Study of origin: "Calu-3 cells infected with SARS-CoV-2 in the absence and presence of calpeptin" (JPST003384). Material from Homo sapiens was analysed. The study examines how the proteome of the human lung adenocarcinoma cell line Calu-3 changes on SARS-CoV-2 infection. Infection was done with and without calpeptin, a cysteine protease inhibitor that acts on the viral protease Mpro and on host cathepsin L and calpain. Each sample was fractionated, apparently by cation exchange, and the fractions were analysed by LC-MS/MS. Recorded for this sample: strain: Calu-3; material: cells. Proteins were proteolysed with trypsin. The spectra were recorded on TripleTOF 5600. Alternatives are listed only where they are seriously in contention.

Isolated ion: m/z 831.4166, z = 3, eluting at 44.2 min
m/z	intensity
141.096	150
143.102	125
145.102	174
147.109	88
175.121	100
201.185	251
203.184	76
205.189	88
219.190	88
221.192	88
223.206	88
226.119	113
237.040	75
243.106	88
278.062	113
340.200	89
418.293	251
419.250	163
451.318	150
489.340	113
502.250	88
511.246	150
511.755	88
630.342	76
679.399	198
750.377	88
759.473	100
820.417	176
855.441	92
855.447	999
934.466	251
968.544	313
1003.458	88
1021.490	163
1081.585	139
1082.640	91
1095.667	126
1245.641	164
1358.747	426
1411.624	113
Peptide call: [+304.2054]-NTNDANSC[+45.9877]QIIIPQNQVNR
How sure: 99%
Not ruled out: none
Precursor error: +2.6 ppm | Intensity explained: 24% | Backbone bonds with an ion: 9 of 18
Fragment annotation:
175.121,y1
419.250,b1
630.342,y5
820.417,b5
855.441,y7
934.466,b6
968.544,y8
1003.458,b7-H2O
1021.490,b7
1411.624,b10